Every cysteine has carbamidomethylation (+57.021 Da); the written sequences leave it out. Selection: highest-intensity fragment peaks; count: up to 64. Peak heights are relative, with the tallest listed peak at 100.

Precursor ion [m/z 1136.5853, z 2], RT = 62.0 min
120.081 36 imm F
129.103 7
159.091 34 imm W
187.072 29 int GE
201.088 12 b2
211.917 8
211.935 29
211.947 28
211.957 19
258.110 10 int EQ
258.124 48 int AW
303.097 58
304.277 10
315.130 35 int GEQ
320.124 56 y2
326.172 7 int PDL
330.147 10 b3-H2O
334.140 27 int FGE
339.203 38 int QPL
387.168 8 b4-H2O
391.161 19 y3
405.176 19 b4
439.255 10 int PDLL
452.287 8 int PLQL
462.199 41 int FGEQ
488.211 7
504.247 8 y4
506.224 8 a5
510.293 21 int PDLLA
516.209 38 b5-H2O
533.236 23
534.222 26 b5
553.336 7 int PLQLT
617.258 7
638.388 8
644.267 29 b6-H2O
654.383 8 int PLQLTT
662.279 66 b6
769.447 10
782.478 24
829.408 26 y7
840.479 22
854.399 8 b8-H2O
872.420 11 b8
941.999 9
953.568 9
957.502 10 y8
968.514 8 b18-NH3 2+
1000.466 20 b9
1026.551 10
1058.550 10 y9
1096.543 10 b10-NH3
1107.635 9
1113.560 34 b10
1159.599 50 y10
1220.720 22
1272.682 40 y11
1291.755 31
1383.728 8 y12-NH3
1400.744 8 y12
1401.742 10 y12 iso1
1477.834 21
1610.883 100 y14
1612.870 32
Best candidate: EAFGEQPLQLTTKPDLLAWD
Posterior probability: 99%
Elemental formula: C104H158N24O33
Calculated monoisotopic mass: 2271.1423 Da
Precursor mass error: +6.0 ppm
Share of listed intensity explained: 72%
From protein: E3 SUMO-protein ligase CBX4 (CBX4, O00257)
Protein positions: 353-372
Organism: Homo sapiens
Residues the ladder does not order: E1-A2, F3-G4, P7-L8, P14-L16, W19-D20

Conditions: Sample source (organism): Homo sapiens. Conditions of this sample: strain: U2OS; material: cells; method: Q Exactive HF; fraction: F5. The technique used to fragment the peptides was HCD.